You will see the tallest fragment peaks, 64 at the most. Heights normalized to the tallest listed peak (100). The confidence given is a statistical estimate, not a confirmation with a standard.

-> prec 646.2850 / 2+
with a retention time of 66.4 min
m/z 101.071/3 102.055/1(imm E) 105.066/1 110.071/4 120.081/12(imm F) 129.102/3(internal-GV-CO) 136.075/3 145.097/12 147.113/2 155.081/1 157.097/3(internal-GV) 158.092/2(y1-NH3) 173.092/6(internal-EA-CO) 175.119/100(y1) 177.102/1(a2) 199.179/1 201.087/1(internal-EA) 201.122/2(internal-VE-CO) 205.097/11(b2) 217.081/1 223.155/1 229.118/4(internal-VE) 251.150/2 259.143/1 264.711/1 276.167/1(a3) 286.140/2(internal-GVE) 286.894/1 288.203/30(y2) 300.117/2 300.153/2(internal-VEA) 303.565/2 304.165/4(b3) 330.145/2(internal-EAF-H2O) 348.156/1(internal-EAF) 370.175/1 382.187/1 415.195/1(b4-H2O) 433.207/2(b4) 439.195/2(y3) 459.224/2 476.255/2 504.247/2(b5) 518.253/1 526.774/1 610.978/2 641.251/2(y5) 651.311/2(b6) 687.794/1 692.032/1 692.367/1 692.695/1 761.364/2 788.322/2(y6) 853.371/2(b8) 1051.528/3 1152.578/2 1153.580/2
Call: FGVEAFSDC(triox)LR
Confidence in the match: 90%
Molecular formula: C55H82N14O20S
Backbone bonds with an ion: 8 of 10
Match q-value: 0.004
Protein match: D-beta-hydroxybutyrate dehydrogenase, mitochondrial (BDH1, Q02337)
Location: 213-223
Precursor neutral mass: 1290.555 Da

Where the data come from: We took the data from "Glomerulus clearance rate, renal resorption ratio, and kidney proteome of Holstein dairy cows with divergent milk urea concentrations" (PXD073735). Sample origin: Bos taurus. The sample: strain: German Holstein; material: kidney cortex and medulla; medium: total mixed ration, 15% crude protein. The digesting enzyme was trypsin. Analysis was carried out on Q Exactive HF.